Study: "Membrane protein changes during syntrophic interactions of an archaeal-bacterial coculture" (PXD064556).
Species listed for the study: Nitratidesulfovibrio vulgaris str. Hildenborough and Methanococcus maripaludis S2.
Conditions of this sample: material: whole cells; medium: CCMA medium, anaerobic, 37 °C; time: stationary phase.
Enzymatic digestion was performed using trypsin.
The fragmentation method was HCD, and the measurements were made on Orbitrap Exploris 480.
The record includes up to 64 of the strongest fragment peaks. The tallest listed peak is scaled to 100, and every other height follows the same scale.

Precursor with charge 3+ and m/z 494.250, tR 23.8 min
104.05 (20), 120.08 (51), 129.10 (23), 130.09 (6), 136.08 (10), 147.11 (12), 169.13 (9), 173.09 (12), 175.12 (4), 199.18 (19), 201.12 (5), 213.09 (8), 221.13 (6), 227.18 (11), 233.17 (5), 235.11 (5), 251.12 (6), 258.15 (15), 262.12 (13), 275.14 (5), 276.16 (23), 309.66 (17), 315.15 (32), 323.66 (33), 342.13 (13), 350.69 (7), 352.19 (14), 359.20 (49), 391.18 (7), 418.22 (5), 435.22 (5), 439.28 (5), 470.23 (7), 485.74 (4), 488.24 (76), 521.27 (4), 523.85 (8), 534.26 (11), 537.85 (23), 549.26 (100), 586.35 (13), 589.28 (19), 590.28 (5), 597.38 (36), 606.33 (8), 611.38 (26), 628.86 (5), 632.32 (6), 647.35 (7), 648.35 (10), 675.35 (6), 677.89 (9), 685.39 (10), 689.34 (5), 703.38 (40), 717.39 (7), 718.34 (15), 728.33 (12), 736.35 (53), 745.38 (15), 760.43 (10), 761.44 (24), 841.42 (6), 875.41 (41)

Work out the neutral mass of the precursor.
That works out to 1479.728 Da: (m/z − 1.00728) × 3.

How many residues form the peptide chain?
It contains 12 residues.

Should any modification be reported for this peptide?
No, none.

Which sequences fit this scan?
MFRNPVFTPDEK (99%)

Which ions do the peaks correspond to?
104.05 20 immonium M
120.08 51 immonium F
129.10 23 y1-H2O
130.09 6 y1-NH3
136.08 10 none
147.11 12 y1
169.13 9 none
173.09 12 none
175.12 4 none
199.18 19 none
201.12 5 none
213.09 8 int PD
221.13 6 none
227.18 11 none
233.17 5 none
235.11 5 none
251.12 6 a2
258.15 15 y2-H2O
262.12 13 none
275.14 5 b4++
276.16 23 y2
309.66 17 none
315.15 32 b5-NH3++
323.66 33 b5++
342.13 13 int PDE
350.69 7 none
352.19 14 none
359.20 49 none
391.18 7 y3
418.22 5 int FRN
435.22 5 b3
439.28 5 none
470.23 7 y4-H2O
485.74 4 none
488.24 76 y4
521.27 4 a4
523.85 8 none
534.26 11 none
537.85 23 none
549.26 100 b4
586.35 13 none
589.28 19 y5
590.28 5 none
597.38 36 none
606.33 8 none
611.38 26 none
628.86 5 none
632.32 6 none
647.35 7 none
648.35 10 none
675.35 6 y11++
677.89 9 none
685.39 10 none
689.34 5 none
703.38 40 none
717.39 7 a6
718.34 15 y6-H2O
728.33 12 none
736.35 53 y6
745.38 15 b6
760.43 10 none
761.44 24 none
841.42 6 none
875.41 41 none

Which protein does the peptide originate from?
ATP synthase subunit delta (atpH, Q72E01, Nitratidesulfovibrio vulgaris), residues 49 to 60.

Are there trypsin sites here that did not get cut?
1 left uncut: after R3.

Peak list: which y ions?
y1, y2, y3, y4, y5, y6 and y11.